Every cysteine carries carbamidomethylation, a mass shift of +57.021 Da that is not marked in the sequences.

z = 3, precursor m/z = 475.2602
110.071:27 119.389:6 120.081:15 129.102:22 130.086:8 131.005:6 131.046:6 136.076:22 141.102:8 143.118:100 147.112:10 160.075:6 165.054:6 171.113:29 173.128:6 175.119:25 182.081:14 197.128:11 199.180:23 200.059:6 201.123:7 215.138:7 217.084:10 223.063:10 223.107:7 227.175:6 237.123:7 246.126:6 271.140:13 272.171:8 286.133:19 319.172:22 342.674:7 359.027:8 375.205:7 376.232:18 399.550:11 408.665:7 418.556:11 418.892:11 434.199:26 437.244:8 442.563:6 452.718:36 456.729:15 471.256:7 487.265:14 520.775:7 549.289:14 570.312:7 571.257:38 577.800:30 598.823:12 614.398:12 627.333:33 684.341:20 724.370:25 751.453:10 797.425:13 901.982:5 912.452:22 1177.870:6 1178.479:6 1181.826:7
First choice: GIVK[GG]DIIHDSGR
Match probability: 99%
Elemental formula: C60H102N20O20; Calculated monoisotopic mass: 1422.7579 Da; Mass error: +0.6 ppm; Bonds covered: 9 of 11; From protein: 60s ribosomal protein l2 l8 (A0A0F7SJP3); Neutral mass: 1422.759 Da
Fragment annotation: 175.119 is y1+, 319.172 is y3+, 434.199 is y4+, 571.257 is y5+, 286.133 is y5++, 684.341 is y6+, 342.674 is y6++, 797.425 is y7+, 912.452 is y8+, 456.729 is y8++, 577.800 is y9++, 627.333 is y10++, 418.556 is y10+++, 171.113 is b2+, 143.118 is a2+, 199.180 is int II-CO, 227.175 is int II, 471.256 is int K[GG]DI, 110.071 is immonium H, 418.892 is y10+++ isotope

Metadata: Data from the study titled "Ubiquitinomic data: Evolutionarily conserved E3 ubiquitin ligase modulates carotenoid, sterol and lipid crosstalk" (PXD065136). The sample originates from Phaffia rhodozyma. Sample conditions: strain: CBS 6938; material: cells; time: 12 h culture; extract: K-ε-GG ubiquitin remnant peptide enrichment. Protease used: trypsin. MS2 spectra: HCD, acquired on Q Exactive HF-X.